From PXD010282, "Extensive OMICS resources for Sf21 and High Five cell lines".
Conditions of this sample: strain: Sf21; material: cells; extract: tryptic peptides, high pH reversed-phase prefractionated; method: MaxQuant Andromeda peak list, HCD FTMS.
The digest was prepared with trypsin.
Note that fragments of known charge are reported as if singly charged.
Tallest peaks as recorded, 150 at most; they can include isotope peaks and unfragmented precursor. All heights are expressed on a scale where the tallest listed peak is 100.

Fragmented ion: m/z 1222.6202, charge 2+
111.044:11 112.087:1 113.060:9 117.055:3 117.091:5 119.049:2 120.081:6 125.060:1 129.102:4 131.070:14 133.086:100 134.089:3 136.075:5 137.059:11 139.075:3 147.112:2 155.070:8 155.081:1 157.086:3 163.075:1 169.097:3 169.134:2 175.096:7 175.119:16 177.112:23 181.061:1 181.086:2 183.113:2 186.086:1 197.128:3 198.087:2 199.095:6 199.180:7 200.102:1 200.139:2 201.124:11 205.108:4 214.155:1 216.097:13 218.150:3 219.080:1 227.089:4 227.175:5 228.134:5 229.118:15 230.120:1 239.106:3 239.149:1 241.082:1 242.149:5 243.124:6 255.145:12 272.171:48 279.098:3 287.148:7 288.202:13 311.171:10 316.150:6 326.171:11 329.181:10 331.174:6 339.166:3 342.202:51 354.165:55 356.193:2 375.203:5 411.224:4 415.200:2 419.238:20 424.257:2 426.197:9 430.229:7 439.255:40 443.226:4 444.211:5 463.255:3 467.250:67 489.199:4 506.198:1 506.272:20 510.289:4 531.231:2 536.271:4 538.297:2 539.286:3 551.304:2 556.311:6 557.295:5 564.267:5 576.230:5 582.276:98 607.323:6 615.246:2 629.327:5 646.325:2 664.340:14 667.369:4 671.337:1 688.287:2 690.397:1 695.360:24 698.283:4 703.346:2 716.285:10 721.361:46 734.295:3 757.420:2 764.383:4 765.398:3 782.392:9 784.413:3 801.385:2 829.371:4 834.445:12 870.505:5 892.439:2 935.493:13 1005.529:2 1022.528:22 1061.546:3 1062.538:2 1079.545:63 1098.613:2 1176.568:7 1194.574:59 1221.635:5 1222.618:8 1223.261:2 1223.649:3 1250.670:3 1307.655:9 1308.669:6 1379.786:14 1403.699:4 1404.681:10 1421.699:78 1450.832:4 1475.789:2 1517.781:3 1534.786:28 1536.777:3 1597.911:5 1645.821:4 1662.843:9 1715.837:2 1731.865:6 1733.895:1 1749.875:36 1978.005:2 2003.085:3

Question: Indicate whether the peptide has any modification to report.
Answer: Yes, the following: cyclisation to pyroglutamate on the N-terminus.

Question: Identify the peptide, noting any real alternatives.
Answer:
#1 (-17.03)-QELIDISQINIDGSTLGGTSFPR: 0.99

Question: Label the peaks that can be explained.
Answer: 175.119 y1, 272.171 y2, 419.238 y3, 506.272 y4, 607.323 y5, 664.340 y6, 721.361 y7, 834.445 y8, 935.493 y9, 1022.528 y10, 1079.545 y11, 1194.574 y12, 1307.655 y13, 1421.699 y14, 1534.786 y15, 1662.843 y16, 1749.875 y17, 241.082 b2, 354.165 b3, 467.250 b4, 582.276 b5, 695.360 b6, 782.392 b7, 1250.670 b11, 255.145 y2-NH3, 646.325 y6-H2O, 703.346 y7-H2O, 1176.568 y12-H2O, 1403.699 y14-H2O, 1645.821 y16-NH3, 1731.865 y17-H2O, 564.267 b5-H2O, 764.383 b7-H2O, 892.439 b8-H2O, 1005.529 b9-H2O, 326.171 a3, 439.255 a4, 667.369 a6, 1222.618 parent^2, 183.113 internal IS-H2O, 198.087 internal SQ-H2O, 199.180 internal LI-CO, 200.139 internal IN-CO, 201.124 internal IS, 214.155 internal QI-CO, 216.097 internal SQ, 227.175 internal LI, 228.134 internal IN, 229.118 internal ID, 242.149 internal QI, 311.171 internal ISQ-H2O, 316.150 internal DIS, 329.181 internal ISQ, 342.202 internal LID, 356.193 internal QIN, 443.226 internal SQIN, 444.211 internal DISQ, 112.087 immonium R-NH3, 120.081 immonium F, 230.120 internal ID M+1, 1308.669 y13 M+1

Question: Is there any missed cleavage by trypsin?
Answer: None.

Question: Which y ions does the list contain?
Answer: y1, y2, y3, y4, y5, y6, y7, y8, y9, y10, y11, y12, y13, y14, y15, y16 and y17.

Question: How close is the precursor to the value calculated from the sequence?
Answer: Taking 1222.6188 as the calculated m/z, the error equals +1.1 ppm.

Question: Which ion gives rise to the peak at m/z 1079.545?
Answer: The ion y11 gives the peak at m/z 1079.545; it corresponds to the last 11 residues (GSTLGGTSFPR), charge 1+.